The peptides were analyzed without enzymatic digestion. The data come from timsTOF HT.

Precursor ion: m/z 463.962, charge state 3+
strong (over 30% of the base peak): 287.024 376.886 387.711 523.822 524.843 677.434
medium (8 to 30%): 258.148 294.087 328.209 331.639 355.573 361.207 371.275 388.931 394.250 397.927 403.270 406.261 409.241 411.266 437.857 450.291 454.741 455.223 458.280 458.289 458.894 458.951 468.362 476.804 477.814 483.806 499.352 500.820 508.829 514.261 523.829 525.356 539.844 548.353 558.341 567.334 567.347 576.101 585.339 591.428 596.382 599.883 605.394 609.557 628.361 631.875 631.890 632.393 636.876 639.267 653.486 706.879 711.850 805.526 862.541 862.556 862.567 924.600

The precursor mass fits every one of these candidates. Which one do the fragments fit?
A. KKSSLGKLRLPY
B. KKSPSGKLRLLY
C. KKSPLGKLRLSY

Candidate B: KKSPSGKLRLLY. Matched fragment ions of the b and y series: 2 for A, 8 for B and 2 for C.

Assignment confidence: 0.99
Peak identities: [(403.27, "y6++"), (458.28, "p-NH3+++"), (523.82, "y9++"), (539.84, "b10-NH3++"), (548.35, "b10++"), (558.34, "y10-H2O++"), (567.33, "y10++"), (585.34, "b6+"), (596.38, "b11-NH3++"), (677.43, "y5+"), (805.53, "y6+"), (862.56, "y7+")]